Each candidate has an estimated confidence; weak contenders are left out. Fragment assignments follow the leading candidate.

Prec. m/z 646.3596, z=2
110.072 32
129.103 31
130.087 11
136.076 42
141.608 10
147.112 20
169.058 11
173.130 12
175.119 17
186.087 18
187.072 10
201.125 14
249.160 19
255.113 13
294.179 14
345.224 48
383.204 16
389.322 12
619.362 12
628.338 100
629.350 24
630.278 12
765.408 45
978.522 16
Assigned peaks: 110.072 = imm. H | 173.130 = a2 | 175.119 = y1 | 187.072 = AD internal | 201.125 = b2 | 345.224 = y3 | 383.204 = y7^2 | 628.338 = y6 | 765.408 = y7 | 978.522 = y9
Candidate: LSLNVHPADGIR (99%)
PTMs: none
Calculated mass: 1290.7044 Da
Precursor mass error: +0.2 ppm
Bonds covered: 6 of 11
Protein match: Glycosyl hydrolase, family protein 31 (SPD_0285, A0A0H2ZNX8)
Organism: Streptococcus pneumoniae
Neutral mass: 1290.705 Da
Stretches of unproven order: L1-S2, N4-V5, P7-D9, G10-I11

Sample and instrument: The study's record names Streptococcus pneumoniae TIGR4 and Streptococcus pneumoniae D39. Conditions of this sample: strain: TIGR4; genotype: wild type; material: cell lysate; extract: size-exclusion fractions 4-5, >10 kDa, SDS-PAGE band. The proteins underwent trypsin digestion. The experiment used Q Exactive HF as its mass spectrometer.